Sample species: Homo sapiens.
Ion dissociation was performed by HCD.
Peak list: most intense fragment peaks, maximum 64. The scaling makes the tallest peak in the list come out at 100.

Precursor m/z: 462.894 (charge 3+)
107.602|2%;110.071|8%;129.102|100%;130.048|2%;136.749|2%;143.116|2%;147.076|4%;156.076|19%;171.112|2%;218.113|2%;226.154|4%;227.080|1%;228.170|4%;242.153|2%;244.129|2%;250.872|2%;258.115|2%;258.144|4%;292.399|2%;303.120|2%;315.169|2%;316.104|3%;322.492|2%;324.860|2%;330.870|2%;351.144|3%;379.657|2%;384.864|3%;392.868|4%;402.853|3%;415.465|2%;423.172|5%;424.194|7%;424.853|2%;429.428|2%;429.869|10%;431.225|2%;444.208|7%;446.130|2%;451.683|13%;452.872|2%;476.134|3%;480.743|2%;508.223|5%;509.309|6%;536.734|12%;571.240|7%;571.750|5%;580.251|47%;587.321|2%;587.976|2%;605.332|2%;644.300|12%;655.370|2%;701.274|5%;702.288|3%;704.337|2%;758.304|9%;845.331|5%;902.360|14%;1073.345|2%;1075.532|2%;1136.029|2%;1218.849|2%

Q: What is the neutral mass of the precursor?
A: 1385.660 Da, which is the difference m/z − 1.00728 multiplied by 3.

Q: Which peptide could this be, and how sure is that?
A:
#1 VKSGLGSGPKC[Carbamidomethyl]C[Carbamidomethyl]H: firm

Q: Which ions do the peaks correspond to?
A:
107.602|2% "?";110.071|8% "imm H";129.102|100% "?";130.048|2% "?";136.749|2% "?";143.116|2% "int. GL-CO";147.076|4% "?";156.076|19% "y1";171.112|2% "int. GL";218.113|2% "?";226.154|4% "int. PK";227.080|1% "?";228.170|4% "b2";242.153|2% "?";244.129|2% "?";250.872|2% "?";258.115|2% "?";258.144|4% "int. SGL";292.399|2% "?";303.120|2% "?";315.169|2% "?";316.104|3% "y2";322.492|2% "?";324.860|2% "?";330.870|2% "?";351.144|3% "y5^2+";379.657|2% "y6^2+";384.864|3% "?";392.868|4% "?";402.853|3% "?";415.465|2% "?";423.172|5% "y7^2+";424.194|7% "?";424.853|2% "?";429.428|2% "?";429.869|10% "y12^3+";431.225|2% "?";444.208|7% "?";446.130|2% "?";451.683|13% "y8^2+";452.872|2% "?";476.134|3% "y3";480.743|2% "?";508.223|5% "y9^2+";509.309|6% "?";536.734|12% "y10^2+";571.240|7% "y11-H2O^2+";571.750|5% "?";580.251|47% "y11^2+";587.321|2% "?";587.976|2% "?";605.332|2% "?";644.300|12% "y12^2+";655.370|2% "?";701.274|5% "y5";702.288|3% "?";704.337|2% "?";758.304|9% "y6";845.331|5% "y7";902.360|14% "y8";1073.345|2% "?";1075.532|2% "?";1136.029|2% "?";1218.849|2% "?"